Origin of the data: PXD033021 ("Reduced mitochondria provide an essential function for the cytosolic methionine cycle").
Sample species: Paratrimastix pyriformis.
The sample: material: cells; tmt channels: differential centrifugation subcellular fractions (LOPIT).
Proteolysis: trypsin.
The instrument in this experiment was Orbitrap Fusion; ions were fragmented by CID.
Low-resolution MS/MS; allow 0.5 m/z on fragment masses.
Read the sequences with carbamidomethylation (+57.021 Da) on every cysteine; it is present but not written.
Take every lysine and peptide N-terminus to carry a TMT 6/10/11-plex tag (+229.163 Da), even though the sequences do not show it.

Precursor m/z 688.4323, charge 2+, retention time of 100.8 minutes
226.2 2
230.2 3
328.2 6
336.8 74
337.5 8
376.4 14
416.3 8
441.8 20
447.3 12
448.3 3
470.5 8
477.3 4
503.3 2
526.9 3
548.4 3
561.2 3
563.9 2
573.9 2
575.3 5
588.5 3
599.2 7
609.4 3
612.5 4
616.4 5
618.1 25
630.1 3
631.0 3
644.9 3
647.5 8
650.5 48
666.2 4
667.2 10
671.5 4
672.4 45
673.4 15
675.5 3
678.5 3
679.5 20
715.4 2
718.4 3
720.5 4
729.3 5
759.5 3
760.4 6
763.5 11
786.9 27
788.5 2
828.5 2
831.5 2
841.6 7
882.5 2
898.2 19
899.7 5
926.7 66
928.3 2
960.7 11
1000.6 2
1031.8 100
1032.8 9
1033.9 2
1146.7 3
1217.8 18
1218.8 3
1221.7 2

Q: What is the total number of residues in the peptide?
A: Number of residues: 9.

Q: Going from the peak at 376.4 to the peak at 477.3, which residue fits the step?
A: A gap of 100.9 fits threonine (T), residue mass 101.0.

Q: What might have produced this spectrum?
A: DTVAGLITK
ID confidence: confident

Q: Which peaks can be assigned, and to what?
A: {"y1": 376.4, "y6^2": 416.3, "y2": 477.3, "a4": 588.5, "b4": 616.4, "prec-18^2": 679.5, "b7": 899.7, "b8": 1000.6, "y8": 1031.8, "y8 M+1": 1032.8}

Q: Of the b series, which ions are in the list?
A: b4, b7 and b8.

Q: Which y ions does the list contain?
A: y1, y2, y6 and y8.